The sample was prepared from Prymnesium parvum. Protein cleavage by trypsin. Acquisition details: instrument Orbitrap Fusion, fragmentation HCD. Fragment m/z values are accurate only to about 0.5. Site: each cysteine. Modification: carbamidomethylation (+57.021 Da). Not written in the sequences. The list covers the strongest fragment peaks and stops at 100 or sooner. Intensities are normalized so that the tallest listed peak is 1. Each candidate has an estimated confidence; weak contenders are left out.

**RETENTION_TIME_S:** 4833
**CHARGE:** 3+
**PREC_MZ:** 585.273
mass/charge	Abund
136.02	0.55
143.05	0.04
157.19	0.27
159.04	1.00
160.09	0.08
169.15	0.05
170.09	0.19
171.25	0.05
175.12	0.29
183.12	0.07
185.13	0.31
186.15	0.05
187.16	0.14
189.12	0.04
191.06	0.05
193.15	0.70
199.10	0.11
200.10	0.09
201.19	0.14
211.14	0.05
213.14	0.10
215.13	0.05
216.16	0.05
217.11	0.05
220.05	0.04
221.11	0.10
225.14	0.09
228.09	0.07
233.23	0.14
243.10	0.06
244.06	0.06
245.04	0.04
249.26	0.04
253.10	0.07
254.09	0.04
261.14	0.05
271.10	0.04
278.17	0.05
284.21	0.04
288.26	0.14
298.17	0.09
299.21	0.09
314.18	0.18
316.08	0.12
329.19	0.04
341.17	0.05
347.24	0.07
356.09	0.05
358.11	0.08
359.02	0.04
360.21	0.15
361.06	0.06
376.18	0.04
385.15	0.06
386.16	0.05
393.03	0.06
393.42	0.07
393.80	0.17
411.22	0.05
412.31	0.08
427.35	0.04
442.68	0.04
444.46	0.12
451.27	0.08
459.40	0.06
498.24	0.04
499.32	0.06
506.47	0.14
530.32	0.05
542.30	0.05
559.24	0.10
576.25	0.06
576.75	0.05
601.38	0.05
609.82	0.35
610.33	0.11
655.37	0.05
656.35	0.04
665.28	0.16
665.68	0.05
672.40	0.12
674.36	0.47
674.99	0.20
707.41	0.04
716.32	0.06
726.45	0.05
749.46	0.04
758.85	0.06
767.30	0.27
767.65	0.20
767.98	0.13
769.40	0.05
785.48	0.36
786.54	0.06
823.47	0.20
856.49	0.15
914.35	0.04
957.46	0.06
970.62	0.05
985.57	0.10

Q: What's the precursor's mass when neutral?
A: Take the m/z, subtract 1.00728, multiply what remains by 3, and you get 1752.797 Da.

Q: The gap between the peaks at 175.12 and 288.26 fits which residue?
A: Spacing 113.14 -> leucine or isoleucine (L/I), residue mass 113.08.

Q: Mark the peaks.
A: 175.12 [y1], 288.26 [y2], 444.46 [y3], 672.40 [y5], 393.80 [y6++], 451.27 [y7++], 609.82 [y10++], 674.36 [y11++], 767.30 [y12++], 221.11 [b2], 157.19 [y1-H2O], 193.15 [a2], 559.24 [y4 or y9++], 136.02 [Y immonium], 159.04 [W immonium]

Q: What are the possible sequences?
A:
1. GYWETSEDNLDRLR - 99%

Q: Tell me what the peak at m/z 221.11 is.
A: m/z 221.11 represents b2, namely the first 2 residues (GY), charge 1+.

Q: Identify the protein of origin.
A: magnesium chelatase (AB1Y20_016567, A0AB34ICV3), residues 1375 to 1388.

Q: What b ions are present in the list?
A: b2.

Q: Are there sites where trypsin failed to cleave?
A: 1 in total, after R12.